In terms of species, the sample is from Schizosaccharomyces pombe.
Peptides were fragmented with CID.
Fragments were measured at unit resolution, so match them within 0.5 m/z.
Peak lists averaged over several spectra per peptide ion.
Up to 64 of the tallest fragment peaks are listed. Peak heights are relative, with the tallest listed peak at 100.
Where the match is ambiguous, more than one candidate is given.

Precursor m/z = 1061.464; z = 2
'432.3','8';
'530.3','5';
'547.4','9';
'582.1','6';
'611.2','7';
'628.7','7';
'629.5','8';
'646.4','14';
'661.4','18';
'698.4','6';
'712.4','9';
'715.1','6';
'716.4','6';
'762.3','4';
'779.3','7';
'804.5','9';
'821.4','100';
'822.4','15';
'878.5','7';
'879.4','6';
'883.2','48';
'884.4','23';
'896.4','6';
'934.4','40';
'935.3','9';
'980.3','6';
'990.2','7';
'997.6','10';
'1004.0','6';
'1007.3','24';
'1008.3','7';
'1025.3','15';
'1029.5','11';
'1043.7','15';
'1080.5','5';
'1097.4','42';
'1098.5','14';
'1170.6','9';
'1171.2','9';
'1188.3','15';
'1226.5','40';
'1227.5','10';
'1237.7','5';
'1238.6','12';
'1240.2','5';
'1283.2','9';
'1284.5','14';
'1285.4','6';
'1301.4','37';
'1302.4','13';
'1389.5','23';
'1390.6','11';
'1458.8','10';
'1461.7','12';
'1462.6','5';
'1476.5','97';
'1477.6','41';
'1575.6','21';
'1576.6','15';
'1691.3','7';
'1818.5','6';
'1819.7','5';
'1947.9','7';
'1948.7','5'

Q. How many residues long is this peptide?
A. Residues: 17.

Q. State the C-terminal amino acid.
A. Arginine, symbol R.

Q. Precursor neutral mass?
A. 2120.913 Da, from (m/z − 1.00728) × 2.

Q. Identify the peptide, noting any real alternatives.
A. DGM(+15.99)NLVSYEYIC(+57.02)TQQER
Conf.: very strong
Competing matches: n/a

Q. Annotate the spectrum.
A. 432.3 y3; 530.3 b5-NH3; 547.4 b5; 646.4 b6; 661.4 y5; 715.1 b7-H2O; 716.4 b7-NH3; 779.3 y12-H2O++; 821.4 y6; 822.4 y6 iso1; 896.4 b8; 934.4 y7; 935.3 y7 iso1; 1004.0 y16++; 1007.3 b9-H2O; 1025.3 b9; 1080.5 y8-NH3; 1097.4 y8; 1098.5 y8 iso1; 1188.3 b10; 1226.5 y9; 1227.5 y9 iso1; 1284.5 b11-NH3; 1285.4 b11-NH3 iso1; 1301.4 b11; 1302.4 b11 iso1; 1389.5 y10; 1390.6 y10 iso1; 1461.7 b12; 1462.6 b12 iso1; 1476.5 y11; 1477.6 y11 iso1; 1575.6 y12; 1576.6 y12 iso1; 1818.5 b15; 1819.7 b15 iso1; 1947.9 b16

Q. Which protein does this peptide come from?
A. Alpha,alpha-trehalose-phosphate synthase [UDP-forming] (tps1, P40387), residues 393 to 409.

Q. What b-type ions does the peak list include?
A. b5, b6, b8, b9, b10, b11, b12, b15 and b16.

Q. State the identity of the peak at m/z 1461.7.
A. The identity of the m/z 1461.7 peak is b12: the first 12 residues (DGMNLVSYEYIC), charge 1+.

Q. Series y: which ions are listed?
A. y3, y5, y6, y7, y8, y9, y10, y11, y12 and y16.